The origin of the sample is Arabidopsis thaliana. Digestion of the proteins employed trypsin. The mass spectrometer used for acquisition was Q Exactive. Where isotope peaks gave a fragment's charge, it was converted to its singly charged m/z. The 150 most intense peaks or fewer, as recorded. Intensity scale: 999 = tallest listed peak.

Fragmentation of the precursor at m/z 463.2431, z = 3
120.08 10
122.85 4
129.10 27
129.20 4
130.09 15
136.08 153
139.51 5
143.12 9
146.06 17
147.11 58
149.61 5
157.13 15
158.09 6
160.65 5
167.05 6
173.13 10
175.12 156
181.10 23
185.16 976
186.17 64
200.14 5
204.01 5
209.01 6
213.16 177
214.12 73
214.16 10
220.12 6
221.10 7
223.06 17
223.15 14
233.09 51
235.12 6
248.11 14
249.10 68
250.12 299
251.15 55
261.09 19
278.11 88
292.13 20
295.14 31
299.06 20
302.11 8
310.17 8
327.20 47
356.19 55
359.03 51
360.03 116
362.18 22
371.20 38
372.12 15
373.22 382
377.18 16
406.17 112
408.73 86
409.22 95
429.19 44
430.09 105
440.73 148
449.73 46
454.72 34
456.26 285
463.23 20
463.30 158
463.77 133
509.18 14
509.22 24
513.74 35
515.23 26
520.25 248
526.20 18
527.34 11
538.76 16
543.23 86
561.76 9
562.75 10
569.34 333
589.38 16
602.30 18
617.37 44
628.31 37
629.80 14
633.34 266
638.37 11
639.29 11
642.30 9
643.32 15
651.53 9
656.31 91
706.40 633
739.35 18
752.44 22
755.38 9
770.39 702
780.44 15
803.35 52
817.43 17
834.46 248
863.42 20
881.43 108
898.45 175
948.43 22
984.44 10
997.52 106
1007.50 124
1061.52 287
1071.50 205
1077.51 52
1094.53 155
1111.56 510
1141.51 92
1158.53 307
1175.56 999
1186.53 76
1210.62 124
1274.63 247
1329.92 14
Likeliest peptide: LVNYQHLM(ox)PTR
Conf.: 99%
Modifications: oxidation on M8
Calculated monoisotopic mass: 1386.7078 Da
Mass error: -0.2 ppm
Matched intensity: 78%
Cleavages seen: 9 of 10
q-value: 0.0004
Precursor neutral mass: 1386.707 Da
Stretches of unproven order: P9-T10
Ions assigned: y9 (1175.56) | a2 (185.16) | y6 (770.39) | y6-CH4SO (706.40) | y9-CH4SO (1111.56) | y3 (373.22) | y5-CH4SO (569.34) | y9-NH3 (1158.53) | internal NY-CO (250.12) | y8 (1061.52) | y4-CH4SO (456.26) | y5 (633.34) | y7-CH4SO (834.46) | y4 (520.25) | y10 (1274.63) | b2 (213.16) | y7 (898.45) | y1 (175.12) | b9-H2O (1094.53) | imm Y (136.08) | y7-H2O 2+ (440.73) | y10-CH4SO (1210.62) | internal NYQ (406.17) | y7-NH3 (881.43) | y8-CH4SO (997.52) | internal NY (278.11) | internal NYQH (543.23) | internal VN (214.12) | a2 isotope (186.17) | internal HL (251.15) | y3-NH3 (356.19) | b3 (327.20) | y7 2+ (449.73) | internal YQH (429.19) | internal YQ (292.13) | internal VNY (377.18) | internal HL-CO (223.15) | b2 isotope (214.16) | b6 (755.38) | b3-NH3 (310.17) | y1-NH3 (158.09)